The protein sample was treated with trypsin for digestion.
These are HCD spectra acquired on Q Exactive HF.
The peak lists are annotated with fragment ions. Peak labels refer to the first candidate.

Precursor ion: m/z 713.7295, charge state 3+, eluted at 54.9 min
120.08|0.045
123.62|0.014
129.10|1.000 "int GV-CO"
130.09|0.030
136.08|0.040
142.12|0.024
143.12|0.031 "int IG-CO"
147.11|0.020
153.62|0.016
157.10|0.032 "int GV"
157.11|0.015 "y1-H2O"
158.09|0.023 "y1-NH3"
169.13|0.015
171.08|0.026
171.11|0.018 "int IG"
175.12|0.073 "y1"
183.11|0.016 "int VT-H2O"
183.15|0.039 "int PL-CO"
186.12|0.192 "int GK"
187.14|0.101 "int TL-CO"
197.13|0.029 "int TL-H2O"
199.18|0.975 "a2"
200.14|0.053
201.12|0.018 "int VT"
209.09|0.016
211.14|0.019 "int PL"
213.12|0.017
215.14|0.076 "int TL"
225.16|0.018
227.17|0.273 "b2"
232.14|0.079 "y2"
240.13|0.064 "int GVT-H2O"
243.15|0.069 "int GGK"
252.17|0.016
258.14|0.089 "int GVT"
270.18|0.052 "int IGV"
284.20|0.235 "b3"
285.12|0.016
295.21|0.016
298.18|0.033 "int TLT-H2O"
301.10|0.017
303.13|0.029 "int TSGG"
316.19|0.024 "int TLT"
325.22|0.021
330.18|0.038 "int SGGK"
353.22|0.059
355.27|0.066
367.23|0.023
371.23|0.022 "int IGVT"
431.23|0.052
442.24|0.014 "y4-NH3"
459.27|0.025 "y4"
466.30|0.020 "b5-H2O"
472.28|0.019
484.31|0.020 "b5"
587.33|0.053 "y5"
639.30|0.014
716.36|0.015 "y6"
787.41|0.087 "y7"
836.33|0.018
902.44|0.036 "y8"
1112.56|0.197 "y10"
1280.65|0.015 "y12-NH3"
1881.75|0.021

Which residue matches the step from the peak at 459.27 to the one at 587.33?
Taking the difference yields 128.06, in agreement with glutamine (Q), residue mass 128.06.

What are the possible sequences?
1. LIGVTLTSGGKPLDAEQNIGR (prob. 0.99)

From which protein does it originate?
Heat-labile enterotoxin (alt, A0A0G4DI40, Aeromonas caviae), residues 29 to 49.

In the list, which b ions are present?
b2, b3 and b5.